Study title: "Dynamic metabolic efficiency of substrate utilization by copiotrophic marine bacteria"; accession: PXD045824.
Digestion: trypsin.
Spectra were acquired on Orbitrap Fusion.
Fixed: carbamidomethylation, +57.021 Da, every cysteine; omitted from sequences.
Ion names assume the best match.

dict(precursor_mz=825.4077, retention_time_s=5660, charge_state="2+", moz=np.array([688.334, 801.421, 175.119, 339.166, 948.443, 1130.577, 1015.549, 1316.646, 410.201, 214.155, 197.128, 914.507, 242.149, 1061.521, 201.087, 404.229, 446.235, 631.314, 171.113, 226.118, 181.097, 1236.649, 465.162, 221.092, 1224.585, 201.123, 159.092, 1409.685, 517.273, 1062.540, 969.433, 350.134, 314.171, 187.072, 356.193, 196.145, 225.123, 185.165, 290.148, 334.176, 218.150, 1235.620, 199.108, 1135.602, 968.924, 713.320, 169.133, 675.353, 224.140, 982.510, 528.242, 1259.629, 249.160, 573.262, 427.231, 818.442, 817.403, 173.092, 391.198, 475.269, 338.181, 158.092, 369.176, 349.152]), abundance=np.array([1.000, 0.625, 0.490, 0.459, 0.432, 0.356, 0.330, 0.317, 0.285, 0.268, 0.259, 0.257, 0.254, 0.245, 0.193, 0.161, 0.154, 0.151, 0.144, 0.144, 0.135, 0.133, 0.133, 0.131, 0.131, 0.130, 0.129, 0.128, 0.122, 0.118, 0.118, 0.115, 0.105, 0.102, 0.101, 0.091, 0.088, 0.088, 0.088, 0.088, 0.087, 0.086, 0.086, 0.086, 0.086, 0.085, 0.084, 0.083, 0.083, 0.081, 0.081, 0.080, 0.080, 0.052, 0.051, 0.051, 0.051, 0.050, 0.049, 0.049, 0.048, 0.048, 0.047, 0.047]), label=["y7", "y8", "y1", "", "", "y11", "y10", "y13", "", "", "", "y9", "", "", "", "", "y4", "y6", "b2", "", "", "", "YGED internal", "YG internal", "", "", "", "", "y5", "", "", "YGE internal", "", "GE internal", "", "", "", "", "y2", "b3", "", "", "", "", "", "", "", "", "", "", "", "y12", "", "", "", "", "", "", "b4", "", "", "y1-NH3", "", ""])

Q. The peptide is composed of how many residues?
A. The peptide has 16 residues.

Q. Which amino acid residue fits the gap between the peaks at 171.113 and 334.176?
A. The separation is 163.063, consistent with tyrosine (Y) at residue mass 163.063.

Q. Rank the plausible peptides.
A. GLYGEDTLLGNAGVDR
Est. probability: 99%
Alternative assignments: none in contention
Probably mixed in: QLNAYLGTDEAAWAK, 2+, precursor 825.91. Ions: 218.15 y2, 242.15 b2, 356.19 b3, 404.23 y3, 427.23 b4, 475.27 y4, 948.44 y9, 1061.52 y10, 1224.59 y11